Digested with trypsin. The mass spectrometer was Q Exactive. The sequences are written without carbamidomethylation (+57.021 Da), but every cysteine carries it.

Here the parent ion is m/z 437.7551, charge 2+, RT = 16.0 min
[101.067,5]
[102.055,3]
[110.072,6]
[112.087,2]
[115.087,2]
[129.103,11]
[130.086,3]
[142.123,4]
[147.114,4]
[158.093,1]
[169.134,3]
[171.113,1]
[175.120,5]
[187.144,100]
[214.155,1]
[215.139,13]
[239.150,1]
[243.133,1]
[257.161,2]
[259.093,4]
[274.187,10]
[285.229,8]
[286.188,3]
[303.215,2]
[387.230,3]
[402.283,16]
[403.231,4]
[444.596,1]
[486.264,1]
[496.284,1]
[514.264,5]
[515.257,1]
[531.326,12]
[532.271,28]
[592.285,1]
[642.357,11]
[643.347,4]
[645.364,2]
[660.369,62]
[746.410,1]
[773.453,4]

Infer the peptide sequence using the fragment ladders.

The 2+ precursor at m/z 437.7551 corresponds to a neutral mass of 873.496 Da.

With water plus a proton (19.018) as the starting point, the y ladder from the C-terminus reads:
y1 147.114: +128.096 = K
y2 303.215: +156.101 = R
y3 402.283: +99.068 = V
y4 531.326: +129.043 = E
y5 660.369: +129.043 = E
y6 773.453: +113.084 = L/I
Interval from the last y ion to the full peptide (MH+): 101.05 = T

With a calculated mass of 873.492 Da, TLEEVRK is the matched peptide. Telling L from I takes more than these masses.

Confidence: firm, 98%
Peak annotations: 147.11 [y(1)] | 303.22 [y(2)] | 402.28 [y(3)] | 531.33 [y(4)] | 660.37 [y(5)] | 773.45 [y(6)] | 387.23 [y(6)^2] | 215.14 [b(2)] | 129.10 [y(1)-H2O] | 130.09 [y(1)-NH3] | 286.19 [y(2)-NH3] | 257.16 [y(4)-H2O^2] | 642.36 [y(5)-H2O] | 643.35 [y(5)-NH3] | 187.14 [a(2)] | 243.13 [int(LE)] | 259.09 [int(EE)] | 514.26 [int(EEVR)] | 102.06 [E immonium] | 112.09 [R-NH3 immonium]